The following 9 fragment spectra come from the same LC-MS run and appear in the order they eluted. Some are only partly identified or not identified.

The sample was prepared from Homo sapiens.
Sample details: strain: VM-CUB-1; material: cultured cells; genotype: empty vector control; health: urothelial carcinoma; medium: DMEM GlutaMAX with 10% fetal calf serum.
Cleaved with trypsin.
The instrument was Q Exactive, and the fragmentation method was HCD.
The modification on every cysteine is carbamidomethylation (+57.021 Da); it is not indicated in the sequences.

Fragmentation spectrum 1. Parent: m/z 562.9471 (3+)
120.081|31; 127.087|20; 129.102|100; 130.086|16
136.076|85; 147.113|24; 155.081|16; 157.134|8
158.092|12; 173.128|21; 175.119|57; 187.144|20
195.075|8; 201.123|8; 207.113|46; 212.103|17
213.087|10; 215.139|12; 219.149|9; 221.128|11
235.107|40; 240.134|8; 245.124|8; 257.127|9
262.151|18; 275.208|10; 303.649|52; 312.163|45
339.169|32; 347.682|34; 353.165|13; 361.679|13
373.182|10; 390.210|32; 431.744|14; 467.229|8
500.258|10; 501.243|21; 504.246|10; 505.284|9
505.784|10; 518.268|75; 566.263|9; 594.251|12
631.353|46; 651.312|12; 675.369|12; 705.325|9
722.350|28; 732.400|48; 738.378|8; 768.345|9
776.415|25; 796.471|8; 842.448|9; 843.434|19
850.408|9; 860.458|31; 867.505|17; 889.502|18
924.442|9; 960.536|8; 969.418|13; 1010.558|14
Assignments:
147.113  y1 +K
705.325  b7
129.102  y1-H2O
130.086  y1-NH3
245.124  y4-H2O^2
120.081  imm(F)
Peptide: QIFSGGDQTFVLCSK (60%)
Likely interfering peptide: YALTGDEVKK, 2+, precursor 562.31. Ions: b2 235.107, y2 275.208, y6 675.369, y7 776.415, y8 889.502, y9 960.536

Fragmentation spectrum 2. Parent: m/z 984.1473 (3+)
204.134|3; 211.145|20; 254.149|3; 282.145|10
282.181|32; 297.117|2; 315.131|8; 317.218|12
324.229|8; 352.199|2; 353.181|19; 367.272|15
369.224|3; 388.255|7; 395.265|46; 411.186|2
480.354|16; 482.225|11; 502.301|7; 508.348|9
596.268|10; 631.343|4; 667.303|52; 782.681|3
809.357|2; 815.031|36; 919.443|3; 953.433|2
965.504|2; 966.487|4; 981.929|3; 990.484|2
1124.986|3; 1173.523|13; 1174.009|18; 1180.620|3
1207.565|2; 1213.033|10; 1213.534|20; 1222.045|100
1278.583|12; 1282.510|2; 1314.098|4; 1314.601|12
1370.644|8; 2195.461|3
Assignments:
369.224  y3 +PPR
981.929  y23^2
1124.986  y26^2 +ASQ
1173.523  y27^2 +P
1222.045  y28^2 +P
1278.583  y29^2 +L
1314.098  y30^2 +A
1370.644  y31^2 +L
211.145  b2 +LP
324.229  b3 +L
395.265  b4 +A
508.348  b5 +L
352.199  y3-NH3
966.487  y10-H2O
1213.033  y28-H2O^2
1213.534  y28-NH3^2
367.272  a4
480.354  a5
282.181  PLA internal
353.181  PPAS internal
1314.601  y30^2 iso1
Peptide: LPLALPPASQGCSSGGGGGGSSAGGSGNSRPPR (90%)
Error: +3.0 ppm; Order not fixed by the main ion series: L1-P2, A8-Q10, G11-R30, P31-R33

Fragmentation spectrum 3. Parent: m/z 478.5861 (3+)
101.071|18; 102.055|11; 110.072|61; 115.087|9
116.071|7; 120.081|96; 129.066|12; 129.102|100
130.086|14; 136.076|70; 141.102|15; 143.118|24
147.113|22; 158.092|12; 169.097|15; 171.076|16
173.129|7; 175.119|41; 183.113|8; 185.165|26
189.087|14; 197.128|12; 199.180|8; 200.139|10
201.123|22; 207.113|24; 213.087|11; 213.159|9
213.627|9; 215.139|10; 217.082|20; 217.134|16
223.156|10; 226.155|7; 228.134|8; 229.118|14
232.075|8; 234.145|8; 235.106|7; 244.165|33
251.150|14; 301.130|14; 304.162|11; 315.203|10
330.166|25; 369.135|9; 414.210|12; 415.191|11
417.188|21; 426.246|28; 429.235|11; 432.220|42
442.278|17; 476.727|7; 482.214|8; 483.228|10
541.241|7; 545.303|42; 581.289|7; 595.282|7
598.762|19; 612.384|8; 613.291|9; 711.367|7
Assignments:
175.119  y1 +R
201.123  b2 +SL
158.092  y1-NH3
183.113  b2-H2O
173.129  a2
102.055  imm(E)
120.081  imm(F)
Peptide: SLWFPSDLAELR (50%)

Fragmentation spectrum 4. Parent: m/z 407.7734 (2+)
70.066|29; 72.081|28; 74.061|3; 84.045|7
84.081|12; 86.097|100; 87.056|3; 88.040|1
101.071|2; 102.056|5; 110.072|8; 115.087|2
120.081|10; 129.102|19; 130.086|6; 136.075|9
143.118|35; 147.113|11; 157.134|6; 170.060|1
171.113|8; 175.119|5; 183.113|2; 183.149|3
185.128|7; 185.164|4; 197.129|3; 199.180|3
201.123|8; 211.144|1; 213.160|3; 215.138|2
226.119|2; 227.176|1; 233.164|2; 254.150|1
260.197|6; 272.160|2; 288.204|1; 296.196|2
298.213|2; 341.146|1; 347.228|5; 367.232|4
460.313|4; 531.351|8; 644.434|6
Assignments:
147.113  y1 +K
260.197  y2 +L
347.228  y3 +S
460.313  y4 +L
531.351  y5 +A
644.434  y6 +L
171.113  b2 +GL
129.102  y1-H2O
130.086  y1-NH3
143.118  a2
157.134  LA-CO internal
183.113  LS-H2O internal
185.128  LA internal
199.180  LL-CO internal
201.123  LS internal
227.176  LL internal
254.150  ALS-H2O internal
272.160  ALS internal
298.213  LLA internal
84.081  imm(K-NH3)
86.097  imm(L/I)
Peptide: GLLALSLK (99%)
Error: -0.2 ppm; Order not fixed by the main ion series: G1-L2

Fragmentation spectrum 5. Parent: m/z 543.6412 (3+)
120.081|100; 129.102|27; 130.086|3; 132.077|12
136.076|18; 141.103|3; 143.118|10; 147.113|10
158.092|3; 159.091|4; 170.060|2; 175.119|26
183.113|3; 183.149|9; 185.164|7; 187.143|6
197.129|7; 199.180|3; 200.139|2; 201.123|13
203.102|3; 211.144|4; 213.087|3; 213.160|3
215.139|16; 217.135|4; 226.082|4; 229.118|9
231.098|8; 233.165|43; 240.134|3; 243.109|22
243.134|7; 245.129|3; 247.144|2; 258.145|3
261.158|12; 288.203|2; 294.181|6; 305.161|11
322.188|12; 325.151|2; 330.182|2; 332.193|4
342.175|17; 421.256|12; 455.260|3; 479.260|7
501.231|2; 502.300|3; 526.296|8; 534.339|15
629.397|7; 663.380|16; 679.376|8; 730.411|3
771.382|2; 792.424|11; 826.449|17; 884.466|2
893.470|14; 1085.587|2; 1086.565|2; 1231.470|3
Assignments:
175.119  y1 +R
322.188  y2 +F
421.256  y3 +V
534.339  y4 +L
663.380  y5 +E
332.193  y5^2
792.424  y6 +E
893.470  y7 +T
243.109  b2 +NQ
342.175  b3 +V
455.260  b4 +I
526.296  b5 +A
158.092  y1-NH3
305.161  y2-NH3
1085.587  y9-H2O
226.082  b2-NH3
325.151  b3-NH3
183.149  PL-CO internal
185.164  VI-CO internal
187.143  LT-CO internal
197.129  LT-H2O internal
203.102  TE-CO internal
211.144  PL internal
213.087  TE-H2O internal
213.160  VI internal
215.139  LT internal
231.098  TE internal
243.134  EL internal
247.144  VF internal
120.081  imm(F)
Peptide: NQVIAPLTEELVFR (99%)
Error: +5.2 ppm; Order not fixed by the main ion series: N1-Q2, P6-L7

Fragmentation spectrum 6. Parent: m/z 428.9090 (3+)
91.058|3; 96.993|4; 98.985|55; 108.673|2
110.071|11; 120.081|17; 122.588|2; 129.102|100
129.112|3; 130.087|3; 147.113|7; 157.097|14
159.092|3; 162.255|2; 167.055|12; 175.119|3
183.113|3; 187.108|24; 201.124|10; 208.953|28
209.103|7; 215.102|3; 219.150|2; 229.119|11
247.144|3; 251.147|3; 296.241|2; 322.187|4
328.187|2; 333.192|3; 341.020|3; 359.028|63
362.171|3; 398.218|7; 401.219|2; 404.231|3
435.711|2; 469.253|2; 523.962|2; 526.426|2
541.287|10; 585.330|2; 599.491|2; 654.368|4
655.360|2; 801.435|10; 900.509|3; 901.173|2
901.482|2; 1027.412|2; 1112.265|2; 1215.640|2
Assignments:
147.113  y1 +K
333.192  y2 +W
404.231  y3 +A
541.287  y4 +H
654.368  y5 +L
801.435  y6 +F
401.219  y6^2
900.509  y7 +V
157.097  b2 +GV
130.087  y1-NH3
129.102  a2
322.187  LHA internal
328.187  VID internal
362.171  DVF internal
398.218  FLH internal
469.253  FLHA internal
110.071  imm(H)
120.081  imm(F)
159.092  imm(W)
Peptide: GVIDVFLHAWK (99%)
Error: +2.0 ppm; Order not fixed by the main ion series: G1-V2, I3-D4

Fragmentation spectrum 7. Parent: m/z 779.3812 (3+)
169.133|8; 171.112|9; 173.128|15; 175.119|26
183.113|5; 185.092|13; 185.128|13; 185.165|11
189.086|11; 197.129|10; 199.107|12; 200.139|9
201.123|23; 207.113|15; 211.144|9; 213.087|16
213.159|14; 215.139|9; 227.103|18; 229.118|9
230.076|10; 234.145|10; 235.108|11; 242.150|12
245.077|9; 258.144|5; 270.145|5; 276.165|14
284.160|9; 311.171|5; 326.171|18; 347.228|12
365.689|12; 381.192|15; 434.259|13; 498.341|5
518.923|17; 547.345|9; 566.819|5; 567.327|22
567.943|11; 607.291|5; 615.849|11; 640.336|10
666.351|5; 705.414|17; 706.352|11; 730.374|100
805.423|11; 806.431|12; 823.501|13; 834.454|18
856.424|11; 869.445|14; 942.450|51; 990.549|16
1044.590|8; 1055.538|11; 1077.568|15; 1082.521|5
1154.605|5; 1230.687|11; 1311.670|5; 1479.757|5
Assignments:
347.228  y3 +SLK
434.259  y4 +S
547.345  y5 +L
705.414  y7 +SA
834.454  y8 +E
990.549  y10 +GV
1077.568  y11 +S
1311.670  y13 +SF
Peptide: SSSNSGSTGFISFSGVESALSSLK (90%)
Error: +1.6 ppm; Order not fixed by the main ion series: S1-I11, S12-F13, G15-V16, S18-A19, S22-K24

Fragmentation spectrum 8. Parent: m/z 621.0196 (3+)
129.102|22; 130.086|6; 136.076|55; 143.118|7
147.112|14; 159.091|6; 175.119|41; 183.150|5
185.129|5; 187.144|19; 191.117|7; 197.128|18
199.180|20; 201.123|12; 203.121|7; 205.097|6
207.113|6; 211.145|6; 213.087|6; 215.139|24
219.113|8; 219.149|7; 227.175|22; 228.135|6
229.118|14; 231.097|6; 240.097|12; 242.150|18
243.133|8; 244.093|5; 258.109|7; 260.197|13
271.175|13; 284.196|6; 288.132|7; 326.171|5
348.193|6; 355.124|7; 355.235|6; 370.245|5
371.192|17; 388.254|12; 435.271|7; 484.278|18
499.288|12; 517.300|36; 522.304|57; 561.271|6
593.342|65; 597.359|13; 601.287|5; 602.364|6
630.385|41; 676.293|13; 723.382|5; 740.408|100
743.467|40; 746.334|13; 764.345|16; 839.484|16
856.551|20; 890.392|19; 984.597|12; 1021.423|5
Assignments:
147.112  y1 +K
260.197  y2 +L
388.254  y3 +Q
517.300  y4 +E
630.385  y5 +I
743.467  y6 +L
856.551  y7 +I
984.597  y8 +Q
215.139  b2 +LT
601.287  b6
764.345  b7 +Y
129.102  y1-H2O
130.086  y1-NH3
370.245  y3-H2O
499.288  y4-H2O
197.128  b2-H2O
326.171  b3-H2O
746.334  b7-H2O
187.144  a2
258.109  ADA internal
348.193  AYL internal
355.235  LQI internal
371.192  IEQ internal
484.278  LIEQ internal
136.076  imm(Y)
Peptide: LTEADAYLQILIEQLK (90%)
Error: +6.7 ppm; Order not fixed by the main ion series: L1-T2, E3-A6

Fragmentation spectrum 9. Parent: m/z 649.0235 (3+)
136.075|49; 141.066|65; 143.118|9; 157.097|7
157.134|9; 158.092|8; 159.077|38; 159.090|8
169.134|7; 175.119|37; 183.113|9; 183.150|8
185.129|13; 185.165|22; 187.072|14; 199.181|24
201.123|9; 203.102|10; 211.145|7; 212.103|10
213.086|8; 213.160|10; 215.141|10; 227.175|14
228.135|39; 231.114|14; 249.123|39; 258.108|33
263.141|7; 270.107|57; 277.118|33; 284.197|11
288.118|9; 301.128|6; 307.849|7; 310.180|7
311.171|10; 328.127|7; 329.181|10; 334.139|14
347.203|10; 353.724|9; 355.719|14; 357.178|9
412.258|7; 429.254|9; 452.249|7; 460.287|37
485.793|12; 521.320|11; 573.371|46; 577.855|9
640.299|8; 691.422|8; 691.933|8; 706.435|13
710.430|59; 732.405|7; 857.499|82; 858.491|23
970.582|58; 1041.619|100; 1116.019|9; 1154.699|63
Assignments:
175.119  y1 +R
347.203  y3 +AT
460.287  y4 +L
573.371  y5 +L
710.430  y6 +H
355.719  y6^2
857.499  y7 +F
429.254  y7^2
970.582  y8 +L
485.793  y8^2
1041.619  y9 +A
1154.699  y10 +I
577.855  y10^2
691.422  y13^2 +GAV
159.077  b2 +GT
288.118  b3 +E
158.092  y1-NH3
141.066  b2-H2O
270.107  b3-H2O
157.134  IA-CO internal
185.129  IA internal
185.165  VI-CO internal
187.072  EG internal
199.181  LL-CO internal
213.160  VI internal
227.175  LL internal
228.135  GAV internal
249.123  EF-CO internal
258.108  EGA internal
277.118  EF internal
284.197  AVI internal
334.139  FEG internal
357.178  EGAV internal
Peptide: GTEFEGAVIALFHLLATR (99%)
Error: +0.9 ppm; Order not fixed by the main ion series: G1-T2, F4-E5, G6-V8, A16-T17